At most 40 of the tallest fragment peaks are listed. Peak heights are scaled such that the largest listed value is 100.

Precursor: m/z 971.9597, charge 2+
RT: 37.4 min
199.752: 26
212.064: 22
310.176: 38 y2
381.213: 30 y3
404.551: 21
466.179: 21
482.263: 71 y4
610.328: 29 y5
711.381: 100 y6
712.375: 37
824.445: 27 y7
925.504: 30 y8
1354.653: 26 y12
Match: SSVNNSNNNSTITQTAYK 0.90
Modifications: none
Chemical formula: C78H127N25O33
Theoretical neutral mass: 1941.9028 Da
Share of listed intensity explained: 74%
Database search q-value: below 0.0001
Protein: Serine protease (SP_2239, A0A0H2US63)
Residues: 39-56
Neutral mass: 1941.905 Da

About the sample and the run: Source species: Streptococcus pneumoniae TIGR4. Protease for the digest: trypsin. Spectra were acquired on Q Exactive HF.